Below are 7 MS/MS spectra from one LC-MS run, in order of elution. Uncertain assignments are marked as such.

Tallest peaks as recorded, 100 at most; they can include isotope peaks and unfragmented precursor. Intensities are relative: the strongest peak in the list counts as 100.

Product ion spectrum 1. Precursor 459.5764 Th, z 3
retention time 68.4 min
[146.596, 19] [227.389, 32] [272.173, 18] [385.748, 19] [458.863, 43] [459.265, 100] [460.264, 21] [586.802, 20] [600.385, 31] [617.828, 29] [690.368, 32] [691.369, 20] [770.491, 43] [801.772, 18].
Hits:
  AAGDYEGLSKLPR (confidence 0.90)
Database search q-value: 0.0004
Organism: Streptococcus pneumoniae
Annotated peaks:
272.173 → y_2+
385.748 → y_7++
600.385 → y_5+
617.828 → y_11++
770.491 → y_7+

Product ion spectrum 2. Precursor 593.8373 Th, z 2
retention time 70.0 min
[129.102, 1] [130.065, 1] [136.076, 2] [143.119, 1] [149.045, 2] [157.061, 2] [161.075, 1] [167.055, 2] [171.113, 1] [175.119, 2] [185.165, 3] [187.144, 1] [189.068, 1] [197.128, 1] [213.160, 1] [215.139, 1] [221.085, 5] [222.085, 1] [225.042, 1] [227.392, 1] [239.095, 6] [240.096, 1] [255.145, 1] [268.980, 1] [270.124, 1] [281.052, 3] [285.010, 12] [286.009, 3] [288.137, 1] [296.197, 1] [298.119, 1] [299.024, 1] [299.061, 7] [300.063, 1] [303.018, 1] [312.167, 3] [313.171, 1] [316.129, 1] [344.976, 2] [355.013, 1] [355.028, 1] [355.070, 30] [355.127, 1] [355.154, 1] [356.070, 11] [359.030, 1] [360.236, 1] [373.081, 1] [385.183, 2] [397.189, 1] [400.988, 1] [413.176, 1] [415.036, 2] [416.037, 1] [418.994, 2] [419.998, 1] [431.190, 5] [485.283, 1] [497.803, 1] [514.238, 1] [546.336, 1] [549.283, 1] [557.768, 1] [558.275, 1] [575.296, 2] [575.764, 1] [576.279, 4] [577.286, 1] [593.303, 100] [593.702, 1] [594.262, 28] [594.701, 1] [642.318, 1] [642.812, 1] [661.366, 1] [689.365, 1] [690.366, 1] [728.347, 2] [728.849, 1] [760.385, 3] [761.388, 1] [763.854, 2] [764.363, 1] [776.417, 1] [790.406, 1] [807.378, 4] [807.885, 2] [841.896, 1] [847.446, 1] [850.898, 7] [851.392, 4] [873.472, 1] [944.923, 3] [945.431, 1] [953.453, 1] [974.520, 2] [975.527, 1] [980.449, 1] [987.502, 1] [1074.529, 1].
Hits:
  VLTIAEENVAK (confidence 0.90)
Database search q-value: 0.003
Organism: Streptococcus pneumoniae
Annotated peaks:
129.102 → y_1-H2O+
185.165 → a_2+
213.160 → b_2+
296.197 → b_3-H2O+
760.385 → y_7+
761.388 → y_7+ M+1
873.472 → y_8+
974.520 → y_9+
975.527 → y_9+ M+1

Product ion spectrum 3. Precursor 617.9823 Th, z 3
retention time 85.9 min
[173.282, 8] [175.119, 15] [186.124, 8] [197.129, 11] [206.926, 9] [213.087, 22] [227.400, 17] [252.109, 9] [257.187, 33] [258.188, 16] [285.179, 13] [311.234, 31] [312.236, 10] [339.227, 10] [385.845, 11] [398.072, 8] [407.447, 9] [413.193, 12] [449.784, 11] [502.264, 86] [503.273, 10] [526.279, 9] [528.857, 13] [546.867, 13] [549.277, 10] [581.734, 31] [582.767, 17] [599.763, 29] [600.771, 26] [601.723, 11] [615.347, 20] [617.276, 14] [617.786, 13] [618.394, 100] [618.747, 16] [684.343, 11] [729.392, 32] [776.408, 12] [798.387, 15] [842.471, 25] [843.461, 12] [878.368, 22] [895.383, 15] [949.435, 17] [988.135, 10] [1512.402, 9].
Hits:
  GAHFIGTNPDLNIPTER (confidence 0.99)
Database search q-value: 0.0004
Organism: Streptococcus pneumoniae
Annotated peaks:
175.119 → y_1+
413.193 → b_4+
502.264 → y_4+
503.273 → y_4+ M+1
526.279 → b_5+
615.347 → y_5+
684.343 → b_7+
729.392 → y_6+
798.387 → b_8+
842.471 → y_7+

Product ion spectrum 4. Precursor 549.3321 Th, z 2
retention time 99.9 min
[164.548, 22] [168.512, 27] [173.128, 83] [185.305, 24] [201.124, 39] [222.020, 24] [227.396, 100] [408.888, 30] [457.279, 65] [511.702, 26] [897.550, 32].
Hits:
  TVVDLLPNVK (confidence 0.60)
Annotated peaks:
173.128 → a_2+
201.124 → b_2+
457.279 → y_4+
897.550 → y_8+

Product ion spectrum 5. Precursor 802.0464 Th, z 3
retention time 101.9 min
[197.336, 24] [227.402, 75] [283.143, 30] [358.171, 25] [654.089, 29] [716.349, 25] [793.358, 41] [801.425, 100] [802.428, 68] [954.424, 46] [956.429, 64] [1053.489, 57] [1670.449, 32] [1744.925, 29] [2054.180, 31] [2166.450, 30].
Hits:
  HQGVNQEYPANIVDYMDVSPK (confidence 0.60)
Annotated peaks:
283.143 → PAN internal
716.349 → y_13-NH3++
793.358 → b_7+
954.424 → y_8+
956.429 → b_8+
1053.489 → b_9+

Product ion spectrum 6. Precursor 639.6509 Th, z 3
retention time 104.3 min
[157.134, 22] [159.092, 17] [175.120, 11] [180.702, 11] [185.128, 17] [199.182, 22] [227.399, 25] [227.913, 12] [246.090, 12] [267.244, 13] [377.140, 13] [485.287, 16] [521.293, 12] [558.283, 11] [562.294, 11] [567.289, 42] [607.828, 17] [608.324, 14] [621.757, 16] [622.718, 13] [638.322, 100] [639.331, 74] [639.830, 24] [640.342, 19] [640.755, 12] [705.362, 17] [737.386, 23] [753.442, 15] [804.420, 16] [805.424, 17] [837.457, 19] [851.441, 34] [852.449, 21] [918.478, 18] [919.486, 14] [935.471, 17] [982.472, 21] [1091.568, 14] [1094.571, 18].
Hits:
  TKDNVFVMMNVATQYR (confidence 0.99)
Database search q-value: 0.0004
Organism: Streptococcus pneumoniae
Annotated peaks:
175.120 → y_1+
558.283 → b_5+
567.289 → y_4+
705.362 → b_6+
737.386 → y_6+
804.420 → b_7+
851.441 → y_7+
852.449 → y_7+ M+1
935.471 → b_8+
982.472 → y_8+

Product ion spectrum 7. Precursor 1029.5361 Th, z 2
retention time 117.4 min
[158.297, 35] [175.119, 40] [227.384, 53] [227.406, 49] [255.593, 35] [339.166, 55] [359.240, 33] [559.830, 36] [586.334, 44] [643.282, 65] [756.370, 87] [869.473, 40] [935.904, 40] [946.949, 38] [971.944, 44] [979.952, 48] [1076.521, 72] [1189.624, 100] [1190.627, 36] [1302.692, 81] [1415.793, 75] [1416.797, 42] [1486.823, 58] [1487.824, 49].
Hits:
  FGETHALILFETPQDALR (confidence 0.90)
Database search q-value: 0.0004
Organism: Streptococcus pneumoniae
Annotated peaks:
175.119 → y_1+
359.240 → y_3+
643.282 → b_6+
756.370 → b_7+
1076.521 → y_9+
1189.624 → y_10+
1190.627 → y_10+ M+1
1302.692 → y_11+
1415.793 → y_12+
1416.797 → y_12+ M+1
1486.823 → y_13+
1487.824 → y_13+ M+1

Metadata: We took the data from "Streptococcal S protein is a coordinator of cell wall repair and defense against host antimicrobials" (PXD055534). The sample material stems from Streptococcus pneumoniae D39. Cells grown in C+Y to OD600 0.2, detergent lysis and sonication, GFP-Trap pull-down; on-bead miST digestion (deoxycholate, chloroacetamide, Trypsin/LysC), SCX desalting; LC-MS/MS on Orbitrap Exploris 480. Experimental condition: strain: D39; material: cell lysate; medium: C+Y medium; time: exponential phase (OD600 0.2); extract: GFP-Trap pull-down. Digestion was done with trypsin. Recorded on Orbitrap Exploris 480.